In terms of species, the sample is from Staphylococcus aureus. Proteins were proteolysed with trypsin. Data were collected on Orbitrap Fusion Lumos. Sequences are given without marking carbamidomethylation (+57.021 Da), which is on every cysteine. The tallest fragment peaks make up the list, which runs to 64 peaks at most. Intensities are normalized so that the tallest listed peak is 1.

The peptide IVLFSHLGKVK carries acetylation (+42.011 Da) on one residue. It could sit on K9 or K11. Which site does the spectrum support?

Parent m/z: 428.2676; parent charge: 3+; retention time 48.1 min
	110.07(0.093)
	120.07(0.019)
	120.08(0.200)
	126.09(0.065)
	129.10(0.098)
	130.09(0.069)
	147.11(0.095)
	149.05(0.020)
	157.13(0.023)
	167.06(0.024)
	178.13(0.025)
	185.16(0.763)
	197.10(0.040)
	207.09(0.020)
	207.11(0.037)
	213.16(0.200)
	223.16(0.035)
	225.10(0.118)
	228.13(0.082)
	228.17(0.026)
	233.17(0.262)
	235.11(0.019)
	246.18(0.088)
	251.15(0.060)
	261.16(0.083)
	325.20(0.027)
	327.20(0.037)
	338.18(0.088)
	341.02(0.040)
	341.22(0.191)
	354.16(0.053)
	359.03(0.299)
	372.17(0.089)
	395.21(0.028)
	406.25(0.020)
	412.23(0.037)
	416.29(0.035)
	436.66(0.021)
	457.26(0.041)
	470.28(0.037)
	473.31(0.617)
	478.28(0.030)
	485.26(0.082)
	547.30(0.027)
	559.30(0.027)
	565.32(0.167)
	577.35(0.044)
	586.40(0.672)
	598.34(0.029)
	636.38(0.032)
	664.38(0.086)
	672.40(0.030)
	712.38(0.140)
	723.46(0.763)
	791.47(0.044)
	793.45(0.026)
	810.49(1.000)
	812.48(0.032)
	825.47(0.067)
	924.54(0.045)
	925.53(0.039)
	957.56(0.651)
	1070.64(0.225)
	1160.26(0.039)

The site turns out to be K9: IVLFSHLGK[Acetyl]VK. What is seen for y1 at 147.11 and y2 at 246.18 fits K9 and does not fit K11.

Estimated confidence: 0.90
Annotation: 110.07 [immonium H], 120.08 [immonium F], 126.09 [immonium K(ac)-NH3], 129.10 [y1-H2O], 130.09 [y1-NH3], 147.11 [y1], 185.16 [a2], 197.10 [int. SH-CO], 207.09 [int. SH-H2O], 207.11 [int. FS-CO], 213.16 [b2], 223.16 [int. HL-CO], 225.10 [int. SH], 228.13 [int. GK[Acetyl]], 228.17 [y2-H2O], 233.17 [int. LF-CO], 235.11 [int. FS], 246.18 [y2], 251.15 [int. HL], 261.16 [int. LF], 327.20 [int. GK[Acetyl]V], 338.18 [int. SHL], 341.22 [int. LGK[Acetyl]], 354.16 [int. FSH-H2O], 372.17 [int. FSH], 395.21 [int. SHLG], 416.29 [y3], 470.28 [y8-H2O++], 473.31 [b4], 478.28 [int. HLGK[Acetyl]], 485.26 [int. LFSH], 586.40 [y5], 723.46 [y6], 793.45 [y7-NH3], 810.49 [b7], 957.56 [y8], 1070.64 [y9]